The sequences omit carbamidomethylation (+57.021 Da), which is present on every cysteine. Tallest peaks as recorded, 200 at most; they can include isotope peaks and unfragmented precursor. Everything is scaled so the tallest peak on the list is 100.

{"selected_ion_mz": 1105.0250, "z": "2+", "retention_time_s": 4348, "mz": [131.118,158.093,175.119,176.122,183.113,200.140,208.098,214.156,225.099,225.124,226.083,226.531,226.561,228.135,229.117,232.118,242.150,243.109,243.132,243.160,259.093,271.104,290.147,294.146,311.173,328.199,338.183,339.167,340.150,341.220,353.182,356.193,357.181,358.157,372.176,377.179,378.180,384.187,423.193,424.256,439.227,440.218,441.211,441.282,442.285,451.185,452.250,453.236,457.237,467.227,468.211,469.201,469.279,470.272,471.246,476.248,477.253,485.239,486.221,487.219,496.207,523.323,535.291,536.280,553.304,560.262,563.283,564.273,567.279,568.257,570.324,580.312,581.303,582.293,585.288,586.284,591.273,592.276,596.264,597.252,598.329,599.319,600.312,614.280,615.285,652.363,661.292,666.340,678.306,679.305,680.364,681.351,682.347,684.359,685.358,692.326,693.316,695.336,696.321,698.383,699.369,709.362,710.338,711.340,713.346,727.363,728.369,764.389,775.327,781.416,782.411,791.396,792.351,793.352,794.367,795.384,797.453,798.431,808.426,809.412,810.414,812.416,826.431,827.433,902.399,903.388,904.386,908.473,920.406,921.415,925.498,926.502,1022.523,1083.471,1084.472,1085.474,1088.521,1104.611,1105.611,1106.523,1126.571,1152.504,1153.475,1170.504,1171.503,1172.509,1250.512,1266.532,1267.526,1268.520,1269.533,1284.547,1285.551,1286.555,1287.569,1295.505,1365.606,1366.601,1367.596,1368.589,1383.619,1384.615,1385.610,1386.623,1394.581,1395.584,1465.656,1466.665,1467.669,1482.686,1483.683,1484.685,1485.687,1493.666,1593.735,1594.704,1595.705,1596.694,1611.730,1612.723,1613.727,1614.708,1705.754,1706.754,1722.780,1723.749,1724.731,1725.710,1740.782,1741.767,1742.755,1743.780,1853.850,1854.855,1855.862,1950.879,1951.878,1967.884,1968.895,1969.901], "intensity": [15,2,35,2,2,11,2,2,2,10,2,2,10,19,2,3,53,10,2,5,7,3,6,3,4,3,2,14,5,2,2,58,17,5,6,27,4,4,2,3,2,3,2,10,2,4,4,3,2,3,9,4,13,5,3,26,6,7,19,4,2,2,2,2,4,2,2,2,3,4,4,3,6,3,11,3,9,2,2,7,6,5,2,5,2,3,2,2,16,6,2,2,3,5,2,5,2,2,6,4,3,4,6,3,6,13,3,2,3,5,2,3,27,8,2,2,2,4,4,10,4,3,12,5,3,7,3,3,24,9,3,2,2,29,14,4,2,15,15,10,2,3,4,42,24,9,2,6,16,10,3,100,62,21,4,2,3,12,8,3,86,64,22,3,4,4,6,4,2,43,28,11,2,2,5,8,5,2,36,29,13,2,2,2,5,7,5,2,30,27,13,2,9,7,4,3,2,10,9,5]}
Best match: LQNLEEVVNSYQNSDVSDR
Assignment confidence: 99%
Chemical formula: C91H145N27O37; Monoisotopic mass: 2208.0295 Da; Precursor error: +2.7 ppm; Share of listed intensity explained: 77%; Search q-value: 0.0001; Protein's organism: Fervidobacterium pennivorans; Precursor neutral mass: 2208.035 Da
Matched peaks: 158.093 (y1-NH3); 175.119 (y1); 176.122 (y1 iso1); 200.140 (int(NL-CO)); 214.156 (a2); 225.124 (b2-NH3); 228.135 (int(NL)); 229.117 (int(EV)); 242.150 (b2); 243.109 (int(QN)); 243.132 (int(LE)); 259.093 (int(EE)); 290.147 (y2); 328.199 (a3); 338.183 (b3-H2O); 339.167 (b3-NH3); 356.193 (b3); 372.176 (int(LEE)); 377.179 (y3); 378.180 (y3 iso1); 441.282 (a4); 442.285 (a4 iso1); 452.250 (b4-NH3); 469.279 (b4); 471.246 (int(LEEV)); 476.248 (y4); 477.253 (y4 iso1); 485.239 (int(QNLE)); 486.221 (int(NLEE)); 580.312 (b5-H2O); 591.273 (y5); 592.276 (y5 iso1); 678.306 (y6); 679.305 (y6 iso1); 699.369 (a6); 710.338 (b6-NH3); 711.340 (b6-NH3 iso1); 727.363 (b6); 728.369 (b6 iso1); 775.327 (y7-NH3); 792.351 (y7); 793.352 (y7 iso1); 808.426 (b7-H2O); 809.412 (b7-NH3); 810.414 (b7-NH3 iso1); 826.431 (b7); 827.433 (b7 iso1); 902.399 (y8-H2O); 903.388 (y8-NH3); 904.386 (y8-NH3 iso1); 908.473 (b8-NH3); 920.406 (y8); 921.415 (y8 iso1); 925.498 (b8); 926.502 (b8 iso1); 1022.523 (b9-NH3); 1083.471 (y9); 1084.472 (y9 iso1); 1085.474 (y9 iso2); 1126.571 (b10); 1152.504 (y10-H2O); 1153.475 (y10-NH3); 1170.504 (y10); 1171.503 (y10 iso1); 1172.509 (y10 iso2); 1266.532 (y11-H2O); 1267.526 (y11-NH3); 1268.520 (y11-NH3 iso1); 1269.533 (y11-NH3 iso2); 1284.547 (y11); 1285.551 (y11 iso1); 1286.555 (y11 iso2); 1287.569 (y11 iso3); 1365.606 (y12-H2O); 1366.601 (y12-NH3); 1367.596 (y12-NH3 iso1); 1368.589 (y12-NH3 iso2); 1383.619 (y12); 1384.615 (y12 iso1); 1385.610 (y12 iso2); 1386.623 (y12 iso3); 1465.656 (y13-NH3); 1466.665 (y13-NH3 iso1); 1467.669 (y13-NH3 iso2); 1482.686 (y13); 1483.683 (y13 iso1); 1484.685 (y13 iso2); 1485.687 (y13 iso3); 1594.704 (y14-NH3); 1595.705 (y14-NH3 iso1); 1596.694 (y14-NH3 iso2); 1611.730 (y14); 1612.723 (y14 iso1); 1613.727 (y14 iso2); 1723.749 (y15-NH3); 1740.782 (y15); 1853.850 (y16); 1854.855 (y16 iso1); 1855.862 (y16 iso2); 1950.879 (y17-NH3); 1951.878 (y17-NH3 iso1); 1967.884 (y17); 1968.895 (y17 iso1); 1969.901 (y17 iso2)

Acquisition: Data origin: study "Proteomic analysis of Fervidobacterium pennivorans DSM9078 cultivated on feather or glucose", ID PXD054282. Taxon: Fervidobacterium pennivorans DSM 9078. Experimental condition: strain: DSM 9078; genome: CP003260. Proteins were proteolysed with trypsin. What were the spectra measured on? Orbitrap Exploris 480.